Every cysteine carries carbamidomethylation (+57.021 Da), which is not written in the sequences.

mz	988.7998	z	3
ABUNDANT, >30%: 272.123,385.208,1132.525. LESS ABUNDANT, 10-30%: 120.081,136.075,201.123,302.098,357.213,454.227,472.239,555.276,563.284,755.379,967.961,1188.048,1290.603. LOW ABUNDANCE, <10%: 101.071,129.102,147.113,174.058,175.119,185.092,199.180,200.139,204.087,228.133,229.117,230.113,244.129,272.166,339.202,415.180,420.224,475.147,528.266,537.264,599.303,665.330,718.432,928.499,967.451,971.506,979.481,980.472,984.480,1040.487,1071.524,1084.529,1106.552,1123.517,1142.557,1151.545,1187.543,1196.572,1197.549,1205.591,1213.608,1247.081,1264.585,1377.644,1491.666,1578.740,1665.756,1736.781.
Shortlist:
1. [Carbamyl]-DLLSTQPSETLASSDSFASTQPTHSWK, 99%
PTMs: carbamylation on the N-terminus | Formula: C127H194N34O48 | Error: -0.3 ppm | Intensity explained: 75% | Backbone bonds with an ion: 16 of 26 | Protein match: Survival of motor neuron-related-splicing factor 30 (SMNDC1, O75940) | Residues: 48-74 | Species: Homo sapiens
Peak annotations: immonium Q 101.071; immonium F 120.081; y1-H2O 129.102; y1 147.113; internal PS 185.092; internal LS 201.123; internal TQ 230.113; a2 244.129; b2 272.123; a3 357.213; b3 385.208; internal PSET 415.180; y3 420.224; b4-H2O 454.227; b4 472.239; internal PSETL 528.266; b5-H2O 555.276; internal PSETLA 599.303; y6 755.379; y8-NH3 967.451; y8 984.480; y19^2+ 1040.487; y9 1071.524; y21-H2O^2+ 1123.517; y21^2+ 1132.525; y10 1142.557; y22-H2O^2+ 1187.543; y22-NH3^2+ 1188.048; y22^2+ 1196.572; y23^2+ 1247.081; b24-NH3^2+ 1264.585; y24^2+ 1290.603; y13 1491.666; y14 1578.740; y15 1665.756; y16 1736.781

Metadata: Sample species: Homo sapiens. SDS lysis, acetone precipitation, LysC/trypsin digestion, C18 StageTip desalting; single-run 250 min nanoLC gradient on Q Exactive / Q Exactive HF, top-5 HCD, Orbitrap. Cleaved with trypsin. These are HCD spectra.